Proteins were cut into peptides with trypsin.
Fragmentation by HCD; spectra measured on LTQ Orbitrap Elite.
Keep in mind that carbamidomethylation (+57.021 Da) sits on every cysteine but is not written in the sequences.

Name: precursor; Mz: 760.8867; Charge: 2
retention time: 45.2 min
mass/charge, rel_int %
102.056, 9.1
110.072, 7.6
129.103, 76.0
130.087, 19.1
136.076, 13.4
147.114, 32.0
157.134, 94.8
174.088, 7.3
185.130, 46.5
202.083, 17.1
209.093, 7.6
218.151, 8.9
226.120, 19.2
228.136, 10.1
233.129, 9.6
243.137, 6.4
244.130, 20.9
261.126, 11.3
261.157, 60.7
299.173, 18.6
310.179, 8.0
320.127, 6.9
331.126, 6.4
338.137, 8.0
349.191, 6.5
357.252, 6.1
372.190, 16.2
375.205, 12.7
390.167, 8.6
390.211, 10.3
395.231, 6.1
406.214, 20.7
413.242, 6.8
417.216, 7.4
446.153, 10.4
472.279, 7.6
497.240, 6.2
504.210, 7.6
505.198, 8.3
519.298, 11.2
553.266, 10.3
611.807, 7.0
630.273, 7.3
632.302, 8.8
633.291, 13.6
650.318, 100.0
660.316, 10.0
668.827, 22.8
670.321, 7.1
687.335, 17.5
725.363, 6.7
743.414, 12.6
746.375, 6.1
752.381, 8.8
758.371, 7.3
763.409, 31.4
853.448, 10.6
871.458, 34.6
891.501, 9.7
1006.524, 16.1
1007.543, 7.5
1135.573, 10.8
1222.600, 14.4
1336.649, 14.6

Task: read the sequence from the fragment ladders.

Precursor (2+) at m/z 760.8867: neutral mass 1519.759 Da.

y ladder, read from the C-terminal end, beginning with water plus a proton (19.018):
y1 147.114: +128.096 = K
y2 261.157: +114.043 = N
y4 553.266: +292.109 = maybe E + Y; order not shown
y5 650.318: +97.052 = P
y6 763.409: +113.091 = L/I
y7 891.501: +128.092 = K
y8 1006.524: +115.023 = D
y9 1135.573: +129.049 = E
y10 1222.600: +87.027 = S
y11 1336.649: +114.049 = N
Step from the final y ion to the whole peptide (MH+): 184.12 = maybe A + L/I; order not shown

b-ion series, N-terminus onward, starting at 1.007 (a proton):
b2 185.130: +184.123 = maybe A + L/I; order not shown
b3 299.173: +114.043 = N
b? 630.273: +331.100 = a gap, left open
b? 758.371: +128.098 = K
b? 871.458: +113.087 = L/I

The steps fix [184.123]NSEDKLP[292.109]NK, where a mass stands for residues that they leave open. Leu and Ile weigh the same, so both are written L.

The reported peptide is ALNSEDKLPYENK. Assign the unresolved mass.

Gap 184.123 -> AL (184.121)
Gap 292.109 -> YE (292.106)
Total: 1519.752 Da calculated, 1519.759 Da from the precursor.

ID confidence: 0.99
Peak assignments: 102.056 imm. E, 129.103 y(1)-H2O, 130.087 y(1)-NH3, 136.076 imm. Y, 147.114 y(1), 157.134 a(2), 174.088 int NS-CO, 185.130 b(2), 202.083 int NS, 228.136 int LN, 233.129 int PY-CO, 244.130 y(2)-NH3, 261.126 int PY, 261.157 y(2), 299.173 b(3), 331.126 int NSE, 372.190 y(3)-H2O, 390.167 int PYE, 446.153 int NSED, 497.240 b(5)-H2O, 504.210 int PYEN, 553.266 y(4), 611.807 y(10) 2+, 630.273 b(6), 632.302 y(5)-H2O, 633.291 y(5)-NH3, 650.318 y(5), 660.316 y(11)-NH3 2+, 668.827 y(11) 2+, 725.363 y(12) 2+, 746.375 y(6)-NH3, 752.381 precursor-NH3 2+, 758.371 b(7), 763.409 y(6), 853.448 b(8)-H2O, 871.458 b(8), 891.501 y(7), 1006.524 y(8), 1135.573 y(9), 1222.600 y(10), 1336.649 y(11)